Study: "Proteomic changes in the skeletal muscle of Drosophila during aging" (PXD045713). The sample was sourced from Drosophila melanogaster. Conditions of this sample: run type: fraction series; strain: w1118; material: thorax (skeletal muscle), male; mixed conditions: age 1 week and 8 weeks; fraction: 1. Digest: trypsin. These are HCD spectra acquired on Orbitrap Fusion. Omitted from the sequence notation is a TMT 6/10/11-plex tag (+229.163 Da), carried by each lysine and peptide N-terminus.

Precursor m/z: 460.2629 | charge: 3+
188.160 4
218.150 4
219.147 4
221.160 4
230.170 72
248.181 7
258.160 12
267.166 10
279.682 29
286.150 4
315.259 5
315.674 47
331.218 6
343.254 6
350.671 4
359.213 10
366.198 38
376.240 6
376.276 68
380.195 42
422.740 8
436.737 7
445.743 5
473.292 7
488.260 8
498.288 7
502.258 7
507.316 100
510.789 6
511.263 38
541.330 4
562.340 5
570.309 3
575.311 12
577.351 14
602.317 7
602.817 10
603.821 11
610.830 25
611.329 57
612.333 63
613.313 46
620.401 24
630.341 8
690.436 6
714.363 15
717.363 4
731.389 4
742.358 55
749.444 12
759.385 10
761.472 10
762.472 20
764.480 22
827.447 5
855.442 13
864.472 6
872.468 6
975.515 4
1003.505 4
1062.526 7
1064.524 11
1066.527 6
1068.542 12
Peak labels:
ion	m/z
y1 +K	376.276
y2 +M	507.316
y3 +I	620.401
y4 +E	749.444
y5 +D	864.472
y6 2+ +R	510.789
b1 +E	359.213
b2 2+ +R	258.160
b3 +D	630.341
b3 2+	315.674
b4 +E	759.385
b4 2+	380.195
b5 +I	872.468
b5 2+	436.737
b6 +M	1003.505
b6 2+	502.258
b2-NH3	498.288
b3-H2O	612.333
b3-NH3	613.313
b4-NH3	742.358
b5-NH3	855.442
a1	331.218
a4	731.389
a6	975.515
cleaved tag	230.170
Potential peptides:
  ERDEIMK, probability 75%
  ERDELMK, probability 25%